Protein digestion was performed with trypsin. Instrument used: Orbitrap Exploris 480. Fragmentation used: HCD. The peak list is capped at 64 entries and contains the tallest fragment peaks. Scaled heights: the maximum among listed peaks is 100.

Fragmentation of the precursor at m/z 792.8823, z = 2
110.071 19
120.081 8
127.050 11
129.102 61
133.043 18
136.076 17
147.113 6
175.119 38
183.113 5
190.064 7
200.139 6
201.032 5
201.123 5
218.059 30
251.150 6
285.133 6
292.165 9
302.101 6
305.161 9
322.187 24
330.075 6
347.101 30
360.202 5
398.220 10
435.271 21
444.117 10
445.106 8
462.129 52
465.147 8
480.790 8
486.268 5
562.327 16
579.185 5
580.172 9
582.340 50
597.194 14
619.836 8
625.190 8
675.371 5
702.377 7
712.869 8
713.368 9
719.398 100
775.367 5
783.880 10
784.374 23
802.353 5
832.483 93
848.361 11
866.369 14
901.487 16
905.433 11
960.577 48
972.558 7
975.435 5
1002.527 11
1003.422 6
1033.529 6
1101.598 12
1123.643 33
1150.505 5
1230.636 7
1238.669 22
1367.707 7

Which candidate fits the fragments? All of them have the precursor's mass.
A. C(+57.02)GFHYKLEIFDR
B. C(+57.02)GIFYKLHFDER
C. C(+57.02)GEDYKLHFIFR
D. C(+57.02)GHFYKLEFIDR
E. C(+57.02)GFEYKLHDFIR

C
b and y ions matched: 4 for A, 4 for B, 21 for C, 5 for D and 6 for E.

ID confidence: 0.99
Matched peaks:
719.398: y5+
832.483: y6+
462.129: b4+
582.340: y4+
960.577: y7+
175.119: y1+
1123.643: y8+
218.059: b2+
347.101: b3+
322.187: y2+
784.374: precursor-NH3++
1238.669: y9+
435.271: y3+
110.071: imm H
133.043: a1+
136.076: imm Y
562.327: y8++
866.369: b7+
597.194: a5+
848.361: b7-H2O+
444.117: b4-H2O+
398.220: LHF internal
783.880: precursor-H2O++
292.165: YK internal
305.161: y2-NH3+
713.368: y11++ 13C
625.190: b5+
619.836: y9++
712.869: y11++
480.790: y7++
120.081: imm F
190.064: a2+
702.377: y5-NH3+
1367.707: y10+
1003.422: b8+
251.150: LH internal
302.101: GED internal
285.133: HF internal
1150.505: b9+
975.435: a8+